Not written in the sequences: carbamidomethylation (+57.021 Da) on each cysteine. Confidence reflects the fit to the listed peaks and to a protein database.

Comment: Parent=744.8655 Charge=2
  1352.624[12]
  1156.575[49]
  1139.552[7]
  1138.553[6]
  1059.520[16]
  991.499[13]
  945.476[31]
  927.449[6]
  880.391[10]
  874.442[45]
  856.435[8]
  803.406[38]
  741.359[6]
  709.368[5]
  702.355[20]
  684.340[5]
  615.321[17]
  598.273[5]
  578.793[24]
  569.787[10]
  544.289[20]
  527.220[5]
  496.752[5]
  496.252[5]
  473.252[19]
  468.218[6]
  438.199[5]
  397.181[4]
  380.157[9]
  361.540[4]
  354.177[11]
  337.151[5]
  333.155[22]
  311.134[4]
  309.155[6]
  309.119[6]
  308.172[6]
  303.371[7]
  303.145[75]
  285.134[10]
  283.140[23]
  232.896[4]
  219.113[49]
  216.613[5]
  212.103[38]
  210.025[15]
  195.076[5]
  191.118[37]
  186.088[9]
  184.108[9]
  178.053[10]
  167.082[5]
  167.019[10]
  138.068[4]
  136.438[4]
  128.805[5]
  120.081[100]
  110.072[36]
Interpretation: FANPNAATSAAGIHF
Certainty: firm, 99%
PTMs: none | Monoisotopic mass: 1487.7157 Da | Matched intensity: 80% | Backbone bonds with an ion: 11 of 14 | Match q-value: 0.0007 | Residues the ladder does not order: F1-A2, G12-I13, H14-F15
Peak labels: 303.145 [y2], 473.252 [y4], 544.289 [y5], 615.321 [y6], 702.355 [y7], 803.406 [y8], 874.442 [y9], 945.476 [y10], 1059.520 [y11], 1156.575 [y12], 578.793 [y12(2+)], 219.113 [b2], 333.155 [b3], 285.134 [y2-H2O], 684.340 [y7-H2O], 856.435 [y9-H2O], 1138.553 [y12-H2O], 1139.552 [y12-NH3], 569.787 [y12-H2O(2+)], 527.220 [b5-NH3], 191.118 [a2], 184.108 [int NP-CO], 186.088 [int AN], 212.103 [int NP], 283.140 [int ANP], 308.172 [int GIH], 354.177 [int PNAA], 397.181 [int ANPN], 110.072 [immonium H], 120.081 [immonium F]

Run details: Proteins were cut into peptides with trypsin. MS2 spectra: HCD, acquired on Q Exactive.